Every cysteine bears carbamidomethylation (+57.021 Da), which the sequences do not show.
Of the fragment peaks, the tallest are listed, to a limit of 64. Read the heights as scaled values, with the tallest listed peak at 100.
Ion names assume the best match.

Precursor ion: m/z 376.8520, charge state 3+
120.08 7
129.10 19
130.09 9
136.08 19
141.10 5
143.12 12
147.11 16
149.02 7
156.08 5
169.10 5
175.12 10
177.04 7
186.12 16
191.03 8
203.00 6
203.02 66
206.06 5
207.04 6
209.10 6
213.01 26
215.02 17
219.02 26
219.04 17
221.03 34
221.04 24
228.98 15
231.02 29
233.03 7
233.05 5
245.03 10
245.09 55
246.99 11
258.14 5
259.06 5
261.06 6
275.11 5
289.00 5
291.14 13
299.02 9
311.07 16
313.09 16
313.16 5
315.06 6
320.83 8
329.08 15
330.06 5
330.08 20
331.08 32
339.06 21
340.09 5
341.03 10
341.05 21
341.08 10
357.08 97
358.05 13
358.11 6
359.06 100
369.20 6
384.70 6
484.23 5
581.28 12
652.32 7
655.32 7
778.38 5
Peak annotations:
129.10: y1-H2O
130.09: y1-NH3
147.11: y1
186.12: a2
258.14: y2-NH3
384.70: y6^2
655.32: y5
Candidates:
1. NVM[+15.9949]IDHQQK - low, 50%
2. none of these - low, 50%

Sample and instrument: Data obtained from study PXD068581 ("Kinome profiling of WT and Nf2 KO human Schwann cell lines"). The sample originates from Homo sapiens. The sample: strain: hTERT ipn02.3 2lambda Schwann cell line; material: cultured Schwann cells; genotype: NF2 knockout; clone: NF2 knockout clone 3; medium: DMEM with 10% fetal bovine serum; extract: multiplexed kinase inhibitor bead (MIB) enrichment. Peptides were produced with trypsin as the protease. Acquisition details: instrument Q Exactive HF, fragmentation HCD.